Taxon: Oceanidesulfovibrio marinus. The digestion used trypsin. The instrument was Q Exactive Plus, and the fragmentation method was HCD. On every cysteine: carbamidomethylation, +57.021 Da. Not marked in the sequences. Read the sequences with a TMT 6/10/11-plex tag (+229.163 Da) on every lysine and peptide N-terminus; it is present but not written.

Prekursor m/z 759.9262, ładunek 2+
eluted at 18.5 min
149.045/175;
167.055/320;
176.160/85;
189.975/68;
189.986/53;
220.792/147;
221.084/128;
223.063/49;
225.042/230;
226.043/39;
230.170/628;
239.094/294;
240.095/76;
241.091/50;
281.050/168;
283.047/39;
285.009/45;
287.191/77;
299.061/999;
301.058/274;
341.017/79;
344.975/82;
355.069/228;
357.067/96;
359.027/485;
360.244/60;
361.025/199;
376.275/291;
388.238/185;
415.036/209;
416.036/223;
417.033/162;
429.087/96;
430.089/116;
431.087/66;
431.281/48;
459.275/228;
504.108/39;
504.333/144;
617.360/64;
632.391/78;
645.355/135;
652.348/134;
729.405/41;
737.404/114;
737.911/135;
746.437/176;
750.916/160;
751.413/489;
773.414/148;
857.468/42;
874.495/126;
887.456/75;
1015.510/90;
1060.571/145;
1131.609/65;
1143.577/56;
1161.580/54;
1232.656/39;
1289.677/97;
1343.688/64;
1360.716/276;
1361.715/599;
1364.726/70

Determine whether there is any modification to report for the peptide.
No, there is none to report.

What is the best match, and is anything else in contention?
  GTAWQNQQK, confident, 99%

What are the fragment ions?
230.170  cleaved tag
287.191  b1
360.244  a2
376.275  y1
388.238  b2
431.281  a3
459.275  b3
504.333  y2
617.360  a4
632.391  y3
645.355  b4
729.405  y4-NH3
746.437  y4
750.916  parent-H2O++
751.413  parent-NH3++
773.414  b5
857.468  y5-NH3
874.495  y5
887.456  b6
1015.510  b7
1060.571  y6
1131.609  y7
1143.577  b8
1232.656  y8

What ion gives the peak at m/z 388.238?
m/z 388.238 is assigned as b2, that is, the first 2 residues (GT), charge 1+.

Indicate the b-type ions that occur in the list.
b1, b2, b3, b4, b5, b6, b7 and b8.

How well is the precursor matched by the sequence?
The error is +1.5 ppm relative to the theoretical m/z of 759.9251.